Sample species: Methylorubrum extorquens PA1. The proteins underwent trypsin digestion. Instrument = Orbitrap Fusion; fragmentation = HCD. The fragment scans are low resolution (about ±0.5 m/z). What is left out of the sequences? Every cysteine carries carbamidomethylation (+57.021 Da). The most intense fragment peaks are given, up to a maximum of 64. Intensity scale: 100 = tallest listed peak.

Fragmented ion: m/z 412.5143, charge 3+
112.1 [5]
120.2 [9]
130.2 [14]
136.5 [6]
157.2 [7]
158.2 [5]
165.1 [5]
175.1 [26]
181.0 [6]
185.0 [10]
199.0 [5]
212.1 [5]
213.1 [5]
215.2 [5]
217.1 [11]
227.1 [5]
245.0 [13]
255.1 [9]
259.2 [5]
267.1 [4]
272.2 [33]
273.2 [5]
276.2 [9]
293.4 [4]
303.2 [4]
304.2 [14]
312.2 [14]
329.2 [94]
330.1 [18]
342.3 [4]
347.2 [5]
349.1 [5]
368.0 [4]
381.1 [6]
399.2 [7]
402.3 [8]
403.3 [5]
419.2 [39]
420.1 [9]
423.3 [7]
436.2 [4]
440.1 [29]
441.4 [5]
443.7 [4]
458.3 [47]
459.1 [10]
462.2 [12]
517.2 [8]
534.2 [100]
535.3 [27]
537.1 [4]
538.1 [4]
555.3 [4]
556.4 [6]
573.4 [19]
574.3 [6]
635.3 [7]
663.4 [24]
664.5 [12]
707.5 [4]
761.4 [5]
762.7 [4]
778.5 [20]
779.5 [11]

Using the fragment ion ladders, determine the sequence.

Precursor neutral mass is 1234.521 Da (m/z 412.5143, charge state 3+).

The y ions, taken from the C-terminus, build up from water plus a proton (19.018):
y1 175.1: +156.1 = R
y2 272.2: +97.1 = P
y3 329.2: +57.0 = G
y4 458.3: +129.1 = E
y5 573.4: +115.1 = D
Gap from the last y ion to MH+: 662.1 = a gap (residues unknown)

b series, read from the N-terminus, starting from a proton (1.007):
b2 304.2: +303.2 = a gap, perhaps F + R, or M(+15.99) + R
b3 419.2: +115.0 = D
b4 534.2: +115.0 = D
b5 663.4: +129.2 = E
b6 778.5: +115.1 = D

That gives [303.2 Da]DDEDEGPR; these steps do not settle the rest.

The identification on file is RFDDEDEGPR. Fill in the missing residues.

303.2 Da is RF, whose residues add up to 303.170.
Its calculated mass is 1234.521 Da, and the precursor gives 1234.521.

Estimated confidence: very strong
Identified fragments: 534.2 b4, 329.2 y3, 458.3 y4, 419.2 b3, 272.2 y2, 535.3 b4 iso1, 175.1 y1, 663.4 b5, 778.5 b6, 573.4 y5, 312.2 y3-NH3, 304.2 b2, 664.5 b5 iso1, 779.5 b6 iso1, 459.1 y4 iso1, 255.1 y2-NH3, 420.1 b3 iso1, 120.2 Imm-F, 276.2 a2, 402.3 b3-NH3, 517.2 b4-NH3, 574.3 y5 iso1, 555.3 y5-H2O